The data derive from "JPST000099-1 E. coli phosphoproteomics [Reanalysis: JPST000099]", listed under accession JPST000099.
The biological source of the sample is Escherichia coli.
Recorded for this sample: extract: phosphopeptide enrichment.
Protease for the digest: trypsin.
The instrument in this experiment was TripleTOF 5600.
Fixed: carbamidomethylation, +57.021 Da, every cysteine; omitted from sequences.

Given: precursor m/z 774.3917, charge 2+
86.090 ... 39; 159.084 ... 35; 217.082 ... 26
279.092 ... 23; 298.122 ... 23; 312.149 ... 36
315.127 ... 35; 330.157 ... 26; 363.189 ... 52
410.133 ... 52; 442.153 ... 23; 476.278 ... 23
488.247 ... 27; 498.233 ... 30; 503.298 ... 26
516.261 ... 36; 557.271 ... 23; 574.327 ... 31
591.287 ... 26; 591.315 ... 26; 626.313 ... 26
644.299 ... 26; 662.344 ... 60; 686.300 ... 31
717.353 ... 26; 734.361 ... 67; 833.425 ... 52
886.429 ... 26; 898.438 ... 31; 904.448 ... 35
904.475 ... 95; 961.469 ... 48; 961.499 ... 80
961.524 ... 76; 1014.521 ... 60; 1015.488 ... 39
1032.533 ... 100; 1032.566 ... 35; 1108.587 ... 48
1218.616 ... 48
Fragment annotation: y3 +TDK 363.189, y4 +I 476.278, y5 +D 591.287, y6 +A 662.344, y8 +EL 904.475, y9 +Q 1032.533, y10 +W 1218.616, b2 +ES 217.082, b5 +LWQ 644.299, b7 +EL 886.429, y9-18 1014.521, y9-17 1015.488, b3-18 312.149, b4-18 498.233
Possible sequences:
- ESLWQELADITDK	99%
PTMs: none
Mass error: +11.2 ppm
Share of listed intensity explained: 40%
Backbone bonds with an ion: 8 of 12
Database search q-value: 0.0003
Protein: Uncharacterized protein YbeL (ybeL, P0AAU1)
Species: Escherichia coli
Precursor neutral mass: 1546.769 Da